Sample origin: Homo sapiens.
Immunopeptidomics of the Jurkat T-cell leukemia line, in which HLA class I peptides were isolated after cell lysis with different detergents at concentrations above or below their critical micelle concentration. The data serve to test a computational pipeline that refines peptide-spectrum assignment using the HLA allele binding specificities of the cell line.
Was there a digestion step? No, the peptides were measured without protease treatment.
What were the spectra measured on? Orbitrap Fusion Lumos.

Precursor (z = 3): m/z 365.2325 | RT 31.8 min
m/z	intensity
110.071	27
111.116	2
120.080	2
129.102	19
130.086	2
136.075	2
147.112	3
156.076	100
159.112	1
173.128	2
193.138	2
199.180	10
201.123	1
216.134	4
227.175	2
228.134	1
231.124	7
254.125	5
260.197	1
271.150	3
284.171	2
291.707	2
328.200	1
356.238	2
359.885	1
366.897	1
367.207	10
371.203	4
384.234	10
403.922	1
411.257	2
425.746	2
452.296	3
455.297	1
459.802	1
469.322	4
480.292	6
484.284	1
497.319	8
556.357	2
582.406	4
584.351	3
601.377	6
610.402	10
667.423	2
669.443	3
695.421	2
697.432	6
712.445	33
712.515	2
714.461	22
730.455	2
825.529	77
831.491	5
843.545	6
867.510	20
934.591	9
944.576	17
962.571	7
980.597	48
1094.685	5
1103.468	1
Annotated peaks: 110.071 (imm H), 156.076 (y1), 173.128 (IS-CO internal), 199.180 (a2), 201.123 (IS internal), 216.134 (SK internal), 227.175 (b2), 228.134 (LN internal), 271.150 (NR internal), 284.171 (y2), 371.203 (y3), 384.234 (LNR internal), 425.746 (y7-NH3(2+)), 469.322 (a4), 480.292 (b4-NH3), 484.284 (y4), 497.319 (b4), 582.406 (a5), 610.402 (b5), 867.510 (y7), 980.597 (y8)
Possible peptides:
  ILNRIISKH, 0.99
Modified residues: none | Molecular formula: C49H88N16O12 | Intensity explained: 49% | Backbone bonds with an ion: 7 of 8 | Protein: Calpain-1 catalytic subunit (CAPN1, P07384) | Species: Homo sapiens | Order taken from the database: N3-R4